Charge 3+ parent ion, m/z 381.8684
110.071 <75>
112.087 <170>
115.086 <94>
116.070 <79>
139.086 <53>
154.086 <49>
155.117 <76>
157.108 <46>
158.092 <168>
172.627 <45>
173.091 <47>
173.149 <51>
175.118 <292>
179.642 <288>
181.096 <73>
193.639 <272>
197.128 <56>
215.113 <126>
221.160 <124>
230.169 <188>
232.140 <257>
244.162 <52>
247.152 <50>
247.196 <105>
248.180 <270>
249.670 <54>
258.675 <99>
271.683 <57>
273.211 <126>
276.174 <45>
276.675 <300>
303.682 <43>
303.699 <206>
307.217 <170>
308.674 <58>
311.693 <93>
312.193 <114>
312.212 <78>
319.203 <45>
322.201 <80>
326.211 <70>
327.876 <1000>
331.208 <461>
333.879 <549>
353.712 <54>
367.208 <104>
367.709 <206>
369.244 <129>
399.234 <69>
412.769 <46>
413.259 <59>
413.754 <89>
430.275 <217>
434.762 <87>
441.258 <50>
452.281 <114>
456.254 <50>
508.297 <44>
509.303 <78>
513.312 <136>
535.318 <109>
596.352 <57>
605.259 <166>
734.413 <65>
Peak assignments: 175.118 y1+, 232.140 y2+, 331.208 y3+, 430.275 y4+, 193.639 b1++, 157.108 y1-H2O+, 158.092 y1-NH3+, 215.113 y2-NH3+, 513.312 y5-H3PO4+, 308.674 b3-H3PO4++, 112.087 Imm-R-NH3, 230.169 tag ion
Best candidate: [TMT6plex]-RM[Oxidation]T[Phospho]VVGR
Conf.: firm
Modified residues: a TMT 6/10/11-plex tag on the N-terminus, oxidation on M2 and phosphorylation on T3; Monoisotopic mass: 1142.5834 Da; Bond coverage: 5 of 6; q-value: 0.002; Source protein: FAS-associated factor 2 (FAF2, Q96CS3); Protein positions: 242-248; Precursor neutral mass: 1142.583 Da; Order taken from the database: M2-T3

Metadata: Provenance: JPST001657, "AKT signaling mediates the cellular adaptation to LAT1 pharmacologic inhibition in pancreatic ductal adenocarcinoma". This sample is of Homo sapiens origin. Digestion of the proteins employed trypsin. Acquired on Q Exactive.